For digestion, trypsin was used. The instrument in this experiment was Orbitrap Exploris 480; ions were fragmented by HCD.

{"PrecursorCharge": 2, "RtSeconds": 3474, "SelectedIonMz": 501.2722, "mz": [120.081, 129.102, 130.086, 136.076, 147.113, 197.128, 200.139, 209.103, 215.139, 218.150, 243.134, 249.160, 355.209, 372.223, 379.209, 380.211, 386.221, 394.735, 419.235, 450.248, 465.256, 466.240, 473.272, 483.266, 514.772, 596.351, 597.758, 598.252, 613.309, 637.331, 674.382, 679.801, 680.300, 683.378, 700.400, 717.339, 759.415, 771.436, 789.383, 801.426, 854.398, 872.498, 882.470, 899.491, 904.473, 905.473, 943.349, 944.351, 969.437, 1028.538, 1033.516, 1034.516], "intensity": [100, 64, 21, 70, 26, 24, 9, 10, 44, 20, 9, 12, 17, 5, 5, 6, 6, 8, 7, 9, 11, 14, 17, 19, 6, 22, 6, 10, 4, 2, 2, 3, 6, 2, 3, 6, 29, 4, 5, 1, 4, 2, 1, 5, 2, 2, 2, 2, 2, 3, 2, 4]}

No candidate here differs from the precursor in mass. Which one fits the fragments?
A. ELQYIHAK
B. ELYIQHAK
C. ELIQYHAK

Answer: B, ELYIQHAK.

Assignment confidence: 99%
Annotation: 147.113 (y1), 218.150 (y2), 355.209 (y3), 483.266 (y4), 596.351 (y5), 759.415 (y6), 380.211 (y6^2), 872.498 (y7), 243.134 (b2), 129.102 (y1-18), 130.086 (y1-17), 200.139 (y2-18), 465.256 (y4-18), 466.240 (y4-17), 215.139 (a2), 209.103 (HA internal), 379.209 (IQH internal), 450.248 (IQHA internal), 136.076 (imm(Y))